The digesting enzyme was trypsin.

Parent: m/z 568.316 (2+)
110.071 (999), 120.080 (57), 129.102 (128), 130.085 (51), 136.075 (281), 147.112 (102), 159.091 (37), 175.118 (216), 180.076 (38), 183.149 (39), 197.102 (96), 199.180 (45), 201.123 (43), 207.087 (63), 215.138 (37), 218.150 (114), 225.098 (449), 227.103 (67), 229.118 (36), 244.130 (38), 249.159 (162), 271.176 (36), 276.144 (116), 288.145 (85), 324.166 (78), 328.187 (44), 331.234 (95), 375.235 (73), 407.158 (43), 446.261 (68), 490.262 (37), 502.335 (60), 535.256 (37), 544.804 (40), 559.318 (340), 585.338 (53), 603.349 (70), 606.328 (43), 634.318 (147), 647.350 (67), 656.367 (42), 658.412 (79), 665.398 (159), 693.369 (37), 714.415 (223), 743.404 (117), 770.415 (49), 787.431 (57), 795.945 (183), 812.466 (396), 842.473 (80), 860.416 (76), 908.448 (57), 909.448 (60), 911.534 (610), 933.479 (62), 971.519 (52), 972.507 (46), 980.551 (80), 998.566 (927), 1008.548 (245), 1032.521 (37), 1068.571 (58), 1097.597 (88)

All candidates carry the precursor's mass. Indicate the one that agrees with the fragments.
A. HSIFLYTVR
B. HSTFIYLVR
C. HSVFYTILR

Candidate C, HSVFYTILR. Series b and y, matched ions: 5 for A, 4 for B and 8 for C.

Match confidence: 0.99
What each peak is: imm. H = 110.071; y8 = 998.566; y7 = 911.534; b2 = 225.098; y6 = 812.466; imm. Y = 136.075; y1 = 175.118; y5 = 665.398; a2 = 197.102; y8-H2O = 980.551; b3 = 324.166; b2-H2O = 207.087; y4 = 502.335; imm. F = 120.080; TI internal = 215.138; y2-NH3 = 271.176